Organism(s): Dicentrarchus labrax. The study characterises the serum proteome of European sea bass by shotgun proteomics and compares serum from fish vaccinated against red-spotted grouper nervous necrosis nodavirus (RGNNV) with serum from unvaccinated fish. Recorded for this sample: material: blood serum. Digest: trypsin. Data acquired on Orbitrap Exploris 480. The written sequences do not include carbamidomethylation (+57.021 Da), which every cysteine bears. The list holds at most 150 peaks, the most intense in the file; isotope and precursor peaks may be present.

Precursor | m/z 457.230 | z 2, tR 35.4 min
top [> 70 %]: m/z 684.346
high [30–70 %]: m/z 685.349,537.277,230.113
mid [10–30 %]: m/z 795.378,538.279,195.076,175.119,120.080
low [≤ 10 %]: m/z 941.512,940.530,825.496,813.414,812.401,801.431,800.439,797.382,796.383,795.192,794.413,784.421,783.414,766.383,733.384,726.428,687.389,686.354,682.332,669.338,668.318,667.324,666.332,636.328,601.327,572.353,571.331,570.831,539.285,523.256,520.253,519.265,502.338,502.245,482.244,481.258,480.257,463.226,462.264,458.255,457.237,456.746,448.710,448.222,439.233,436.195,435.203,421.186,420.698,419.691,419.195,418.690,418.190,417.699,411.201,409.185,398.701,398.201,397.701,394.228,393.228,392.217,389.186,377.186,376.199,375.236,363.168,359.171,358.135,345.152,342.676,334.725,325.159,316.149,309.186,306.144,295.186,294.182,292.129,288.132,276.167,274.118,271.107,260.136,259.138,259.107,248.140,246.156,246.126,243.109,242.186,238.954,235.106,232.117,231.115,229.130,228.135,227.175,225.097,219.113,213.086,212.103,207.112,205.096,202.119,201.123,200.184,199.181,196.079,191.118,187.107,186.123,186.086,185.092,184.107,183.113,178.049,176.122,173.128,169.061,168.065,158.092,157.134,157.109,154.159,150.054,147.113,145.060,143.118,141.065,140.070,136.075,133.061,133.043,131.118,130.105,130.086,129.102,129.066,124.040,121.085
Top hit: TQFGSFAR - firm, 99%
PTMs: none
Molecular formula: C41H60N12O12
Calculated mass: 912.4454 Da
Bonds covered: 7 of 7
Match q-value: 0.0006
Neutral mass: 912.445 Da
Peak labels: Imm-F (120.080), Imm-F isotope (121.085), int GS (145.060), y1-H2O (157.109), y1-NH3 (158.092), y1 (175.119), y1 isotope (176.122), int FA-CO (191.118), a2 (202.119), int FG (205.096), int SF-CO (207.112), b2-H2O (212.103), b2-NH3 (213.086), int FA (219.113), y2-NH3 (229.130), b2 (230.113), b2 isotope (231.115), b2 2nd isotope (232.117), int SF (235.106), y2 (246.156), y5-H2O 2+ (260.136), int FGS-H2O (274.118), int SFA-H2O (288.132), int FGS (292.129), int SFA (306.144), y6 2+ (342.676), b3-H2O (359.171), int GSFA (363.168), y3-NH3 (376.199), b3 (377.186), y3 (393.228), y3 isotope (394.228), y7-H2O 2+ (397.701), y7-H2O 2+ isotope (398.201), y7-H2O 2+ 2nd isotope (398.701), precursor-H2O 2+ (448.222), y4-NH3 (463.226), y4 (480.257), y4 isotope (481.258), y5-H2O (519.265), y5-NH3 (520.253), y5 (537.277), y5 isotope (538.279), y5 2nd isotope (539.285), y6-H2O (666.332), y6-NH3 (667.324), y6 (684.346), y6 isotope (685.349), y6 2nd isotope (686.354), y7-NH3 (795.378), y7-NH3 isotope (796.383), y7-NH3 2nd isotope (797.382), y7 (812.401)